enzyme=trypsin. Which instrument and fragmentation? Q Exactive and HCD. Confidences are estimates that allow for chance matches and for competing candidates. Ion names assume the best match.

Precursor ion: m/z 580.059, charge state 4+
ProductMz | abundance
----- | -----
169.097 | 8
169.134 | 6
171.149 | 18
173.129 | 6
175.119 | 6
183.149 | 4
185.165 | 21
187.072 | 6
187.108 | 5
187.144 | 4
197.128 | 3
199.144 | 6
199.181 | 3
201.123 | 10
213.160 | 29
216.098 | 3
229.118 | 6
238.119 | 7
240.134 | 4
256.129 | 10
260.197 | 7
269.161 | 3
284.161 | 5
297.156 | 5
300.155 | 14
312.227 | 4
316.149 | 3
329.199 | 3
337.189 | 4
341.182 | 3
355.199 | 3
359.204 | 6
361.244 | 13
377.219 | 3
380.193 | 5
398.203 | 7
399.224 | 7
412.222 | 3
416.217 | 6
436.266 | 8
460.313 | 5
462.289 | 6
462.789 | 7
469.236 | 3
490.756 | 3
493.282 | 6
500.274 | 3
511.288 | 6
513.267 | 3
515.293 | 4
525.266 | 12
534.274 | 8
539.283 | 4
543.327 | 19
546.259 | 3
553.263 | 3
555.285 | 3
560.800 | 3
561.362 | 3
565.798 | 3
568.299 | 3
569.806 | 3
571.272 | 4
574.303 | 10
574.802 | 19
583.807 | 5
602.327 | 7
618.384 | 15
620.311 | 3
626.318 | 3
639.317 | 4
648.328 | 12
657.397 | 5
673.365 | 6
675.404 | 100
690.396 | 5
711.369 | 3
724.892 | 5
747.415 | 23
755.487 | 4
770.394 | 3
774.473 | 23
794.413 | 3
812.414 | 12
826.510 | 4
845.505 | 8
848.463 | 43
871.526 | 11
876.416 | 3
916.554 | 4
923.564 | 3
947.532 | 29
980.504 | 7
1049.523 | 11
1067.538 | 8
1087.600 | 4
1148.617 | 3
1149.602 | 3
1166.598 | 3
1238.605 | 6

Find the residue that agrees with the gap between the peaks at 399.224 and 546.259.
The match is methionine (M) with oxidation: gap 147.035, residue mass 147.035.

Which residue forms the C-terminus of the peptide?
Residue: lysine (K).

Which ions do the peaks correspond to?
260.20 -> y2, 361.24 -> y3, 460.31 -> y4, 561.36 -> y5, 618.38 -> y6, 675.40 -> y7, 774.47 -> y8, 871.53 -> y9, 436.27 -> y9++, 1087.60 -> y11, 187.07 -> b2, 300.16 -> b3, 399.22 -> b4, 546.26 -> b5, 876.42 -> b8, 657.40 -> y7-H2O, 329.20 -> y7-H2O++, 711.37 -> b7-CH4SO, 812.41 -> b8-CH4SO, 980.50 -> b10-CH4SO, 1067.54 -> b11-CH4SO, 216.10 -> internal-GGT, 238.12 -> internal-PAS-H2O, 256.13 -> internal-PAS, 316.15 -> internal-VSE, 355.20 -> internal-PASV, 398.20 -> internal-QTPA, 412.22 -> internal-PVGGT, 511.29 -> internal-PVGGTV, 571.27 -> internal-PASVSE

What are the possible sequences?
ADIVM[+15.9949]TQTPASVSEPVGGTVTIK
Match confidence: 90%
Alternative assignments: nothing close

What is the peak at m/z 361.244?
The ion y3 gives the peak at m/z 361.244; it corresponds to the last 3 residues (TIK), charge 1+.